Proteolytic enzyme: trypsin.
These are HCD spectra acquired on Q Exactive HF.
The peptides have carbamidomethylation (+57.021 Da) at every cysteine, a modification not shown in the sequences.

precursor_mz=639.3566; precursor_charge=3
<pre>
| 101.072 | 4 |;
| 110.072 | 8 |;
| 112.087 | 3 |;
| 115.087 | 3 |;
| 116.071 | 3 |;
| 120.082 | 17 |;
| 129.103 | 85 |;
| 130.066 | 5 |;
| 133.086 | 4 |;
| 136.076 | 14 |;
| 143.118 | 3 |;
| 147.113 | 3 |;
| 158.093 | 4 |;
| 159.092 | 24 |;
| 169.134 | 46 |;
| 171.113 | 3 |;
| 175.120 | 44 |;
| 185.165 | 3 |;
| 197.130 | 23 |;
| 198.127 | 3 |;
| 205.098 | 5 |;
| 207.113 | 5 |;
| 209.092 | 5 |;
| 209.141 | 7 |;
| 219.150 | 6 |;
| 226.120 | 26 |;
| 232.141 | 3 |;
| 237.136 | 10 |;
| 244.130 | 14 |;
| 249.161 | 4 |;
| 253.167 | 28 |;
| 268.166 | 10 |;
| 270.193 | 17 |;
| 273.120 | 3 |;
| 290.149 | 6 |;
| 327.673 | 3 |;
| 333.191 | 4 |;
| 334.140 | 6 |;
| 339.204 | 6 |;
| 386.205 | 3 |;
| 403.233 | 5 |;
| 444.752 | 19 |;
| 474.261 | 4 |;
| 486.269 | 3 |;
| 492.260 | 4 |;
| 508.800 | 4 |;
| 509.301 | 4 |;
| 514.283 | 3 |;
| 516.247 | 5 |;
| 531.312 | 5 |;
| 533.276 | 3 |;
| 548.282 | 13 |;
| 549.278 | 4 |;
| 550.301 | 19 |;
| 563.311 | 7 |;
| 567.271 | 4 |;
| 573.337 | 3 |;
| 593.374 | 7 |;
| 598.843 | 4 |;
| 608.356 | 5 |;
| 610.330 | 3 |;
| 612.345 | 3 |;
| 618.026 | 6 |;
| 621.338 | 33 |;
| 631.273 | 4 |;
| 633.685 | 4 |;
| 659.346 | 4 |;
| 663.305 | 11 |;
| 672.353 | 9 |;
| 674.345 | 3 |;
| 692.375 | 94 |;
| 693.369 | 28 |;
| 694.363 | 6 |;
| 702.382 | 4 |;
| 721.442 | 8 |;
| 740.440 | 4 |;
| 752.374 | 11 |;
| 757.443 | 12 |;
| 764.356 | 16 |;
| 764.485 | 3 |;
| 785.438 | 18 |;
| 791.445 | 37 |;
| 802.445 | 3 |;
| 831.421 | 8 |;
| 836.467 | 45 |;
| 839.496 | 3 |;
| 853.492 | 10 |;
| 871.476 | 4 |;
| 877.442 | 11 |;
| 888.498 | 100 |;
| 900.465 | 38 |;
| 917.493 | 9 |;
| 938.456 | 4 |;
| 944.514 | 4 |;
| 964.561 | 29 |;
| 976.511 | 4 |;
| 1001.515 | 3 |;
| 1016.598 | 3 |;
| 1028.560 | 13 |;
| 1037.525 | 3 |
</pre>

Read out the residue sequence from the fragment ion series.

Taking the precursor at m/z 639.3566 with its charge of 3+, we get a neutral mass of 1915.048 Da.

The y series is read from the C-terminus and starts from water plus a proton (19.018):
y1 175.120: +156.102 = R
y2 290.149: +115.029 = D
y3 403.233: +113.084 = L/I
y4 550.301: +147.068 = F
y5 621.338: +71.037 = A
y6 692.375: +71.037 = A
y7 791.445: +99.070 = V
y8 888.498: +97.053 = P
y9 1016.598: +128.100 = K
Taking the last y ion from MH+ leaves 899.46 = a gap of unknown composition

Start at 1.007 (a proton) and follow the b series from the N-terminus:
b2 270.193: +269.186 = a gap that may be L/I + R (this step gives no order)
b4 514.283: +244.090 = a gap that may be M(+15.99) + P (this step gives no order)
b6 672.353: +158.070 = a gap that may be A + S, or G + T (this step gives no order)
b7 785.438: +113.085 = L/I
b8 900.465: +115.027 = D
b9 1028.560: +128.095 = K

From these steps alone: <gap 269.186><gap 244.090><gap 158.070>LDKPVAAFLDR. L is written for L/I.

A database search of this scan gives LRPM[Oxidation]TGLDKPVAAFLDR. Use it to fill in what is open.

The gap of 269.186 is LR, calculated 269.185.
The gap of 244.090 is PM[Oxidation], calculated 244.088.
The gap of 158.070 is TG, calculated 158.069.
Peptide mass: 1915.035 Da (calculated).

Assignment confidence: fairly confident, 90%
Peak annotations: imm. R-NH3 at 112.087 | imm. F at 120.082 | int. GL-CO at 143.118 | y1-NH3 at 158.093 | int. PV-CO at 169.134 | int. GL at 171.113 | y1 at 175.120 | int. PV at 197.130 | int. DK at 244.130 | b2-NH3 at 253.167 | int. PVA at 268.166 | b2 at 270.193 | y2-NH3 at 273.120 | y2 at 290.149 | b6-H2O++ at 327.673 | int. PVAA at 339.204 | y3-NH3 at 386.205 | y3 at 403.233 | y8++ at 444.752 | y9++ at 508.800 | y9++ isotope at 509.301 | b4 at 514.283 | int. PM[Oxidation]TGL at 516.247 | y4-NH3 at 533.276 | y4 at 550.301 | b10++ at 563.311 | b6-CH4SO at 608.356 | precursor-CH4SO+++ at 618.026 | y5 at 621.338 | precursor-NH3+++ at 633.685 | b6 at 672.353 | y6 at 692.375 | b7-CH4SO at 721.442 | a7 at 757.443 | b7 at 785.438 | y7 at 791.445 | b8-CH4SO at 836.467 | b16++ at 871.476 | y8 at 888.498 | b8 at 900.465 | b9-CH4SO at 964.561 | y9 at 1016.598 | b9 at 1028.560